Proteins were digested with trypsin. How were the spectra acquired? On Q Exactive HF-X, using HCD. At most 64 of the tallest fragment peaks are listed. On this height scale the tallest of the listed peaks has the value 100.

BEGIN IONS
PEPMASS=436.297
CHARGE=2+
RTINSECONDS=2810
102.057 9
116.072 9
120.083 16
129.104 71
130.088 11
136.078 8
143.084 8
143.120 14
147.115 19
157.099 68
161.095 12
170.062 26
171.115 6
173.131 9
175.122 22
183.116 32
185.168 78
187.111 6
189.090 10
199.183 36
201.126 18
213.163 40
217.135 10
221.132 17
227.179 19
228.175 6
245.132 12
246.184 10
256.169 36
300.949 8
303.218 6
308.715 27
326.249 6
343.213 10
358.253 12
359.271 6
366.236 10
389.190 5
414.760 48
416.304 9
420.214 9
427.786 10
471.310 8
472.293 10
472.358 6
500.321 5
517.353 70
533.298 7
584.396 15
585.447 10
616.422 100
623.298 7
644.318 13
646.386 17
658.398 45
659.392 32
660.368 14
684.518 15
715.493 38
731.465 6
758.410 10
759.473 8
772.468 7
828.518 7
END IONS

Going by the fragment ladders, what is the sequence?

At charge 2+, a precursor m/z of 436.297 gives a neutral mass of 870.579 Da.

In the y series, reading runs from the C-terminus and begins at water plus a proton (19.018):
y1 175.122: +156.104 = R
y2 303.218: +128.096 = K
y3 416.304: +113.086 = L/I
y4 517.353: +101.049 = T
y5 616.422: +99.069 = V
y6 715.493: +99.071 = V
Remainder from the last y ion to MH+: 156.09 = a gap that may be R, or G + V (this step gives no order)

The b ladder begins at 1.007 (a proton) and is read from the N-terminus:
b? 157.099: +156.092 = a gap that may be R, or G + V (this step gives no order)
b? 256.169: +99.070 = V

These singly charged ions give only part of the sequence: {156.092}VVTLKR. Read L as L or I.

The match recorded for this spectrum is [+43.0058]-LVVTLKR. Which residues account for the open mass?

- [+43.0058]-L: calculated 156.090, observed 156.092
Whole peptide: calculated 870.565 Da, measured 870.579.

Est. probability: 85%
Explained peaks: 616.422 is y5, 129.104 is a1, 517.353 is y4, 157.099 is b1, 715.493 is y6, 256.169 is b2, 308.715 is y5 2+, 175.122 is y1, 358.253 is y6 2+, 427.786 is precursor-NH3 2+, 416.304 is y3, 228.175 is a2, 303.218 is y2, 500.321 is y4-NH3